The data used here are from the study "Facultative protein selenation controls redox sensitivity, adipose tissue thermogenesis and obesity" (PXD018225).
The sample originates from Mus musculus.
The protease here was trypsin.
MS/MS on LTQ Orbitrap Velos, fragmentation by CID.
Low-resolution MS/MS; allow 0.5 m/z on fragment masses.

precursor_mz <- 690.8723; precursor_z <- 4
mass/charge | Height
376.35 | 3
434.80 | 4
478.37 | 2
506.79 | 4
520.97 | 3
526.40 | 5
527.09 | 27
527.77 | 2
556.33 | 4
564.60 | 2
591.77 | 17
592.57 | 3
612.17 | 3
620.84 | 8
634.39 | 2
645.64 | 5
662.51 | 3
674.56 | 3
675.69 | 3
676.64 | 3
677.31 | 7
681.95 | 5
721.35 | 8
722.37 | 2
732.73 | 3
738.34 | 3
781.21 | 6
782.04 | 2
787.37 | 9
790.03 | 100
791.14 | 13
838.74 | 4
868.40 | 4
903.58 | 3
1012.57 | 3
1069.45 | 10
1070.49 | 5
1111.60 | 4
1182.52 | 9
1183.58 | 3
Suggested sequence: (tmt)-FEGTGFSNIPQLIDHHFNTK(tmt)
Confidence: 99%
Mods: a TMT 6/10/11-plex tag on the N-terminus and a TMT 6/10/11-plex tag on K20 | Molecular formula: C121[13C]8H192N30[15N]2O35 | Mass error: +5.9 ppm | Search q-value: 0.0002 | From protein: Tyrosine-protein kinase Fer (Fer, P70451) | Residues: 517-536 | Protein's organism: Mus musculus | Order taken from the database: F1-G5, P10-Q11, I13-D14, F17-T19
Fragment assignments: y11++ at 790.03; y11+++ at 527.09; b9++ at 591.77; b8 at 1069.45; b9 at 1182.52; b5 at 721.35; y8++ at 620.84; y9++ at 677.31; b8 13C at 1070.49; y6++ at 506.79; b6 at 868.40; y1 at 376.35; y4 at 738.34; y6 at 1012.57; y13++ at 903.58; b5 13C at 722.37